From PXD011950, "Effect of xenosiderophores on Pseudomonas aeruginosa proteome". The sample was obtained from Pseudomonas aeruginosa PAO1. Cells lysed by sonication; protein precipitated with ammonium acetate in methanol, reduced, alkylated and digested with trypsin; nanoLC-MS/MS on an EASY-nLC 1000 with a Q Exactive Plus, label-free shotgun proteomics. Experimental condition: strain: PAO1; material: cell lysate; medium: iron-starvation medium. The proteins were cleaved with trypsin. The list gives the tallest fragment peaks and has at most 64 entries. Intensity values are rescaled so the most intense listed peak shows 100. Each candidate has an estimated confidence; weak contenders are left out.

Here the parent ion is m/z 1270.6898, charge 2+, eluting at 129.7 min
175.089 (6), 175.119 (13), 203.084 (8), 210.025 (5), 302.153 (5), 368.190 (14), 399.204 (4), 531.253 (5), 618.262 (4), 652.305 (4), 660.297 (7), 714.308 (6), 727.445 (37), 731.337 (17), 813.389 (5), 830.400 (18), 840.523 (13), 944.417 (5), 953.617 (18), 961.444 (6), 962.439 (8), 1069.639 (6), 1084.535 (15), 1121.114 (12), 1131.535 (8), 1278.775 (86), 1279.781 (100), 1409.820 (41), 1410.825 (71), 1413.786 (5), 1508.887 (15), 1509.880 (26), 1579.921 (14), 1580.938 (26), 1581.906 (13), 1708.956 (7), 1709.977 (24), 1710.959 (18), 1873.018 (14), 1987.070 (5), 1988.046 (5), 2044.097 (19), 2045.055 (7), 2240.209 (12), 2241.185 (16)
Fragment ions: y11+i at 1279.781, y11 at 1278.775, y12 at 1409.820, y6 at 727.445, y13+i at 1509.880, y8 at 953.617, y13 at 1508.887, int(PVGN) at 368.190, y14 at 1579.921, y7 at 840.523, y1 at 175.119, b11 at 1131.535, b2 at 203.084, y15 at 1708.956, int(PVGNYE) at 660.297, b9 at 961.444, a2 at 175.089, int(PVGNY) at 531.253, b9-17 at 944.417, b3 at 302.153, b4 at 399.204, b7-17 at 652.305
Best hit: AMVPVGNYEAVMPLDILPTQLLR, probability 0.99
Mods: none
Calculated mass: 2539.3542 Da
Error: +4.3 ppm
Matched intensity: 57%
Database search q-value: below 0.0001
Source protein: Na(+)-translocating NADH-quinone reductase subunit A (nqrA, Q9HZK6)
Neutral mass: 2539.365 Da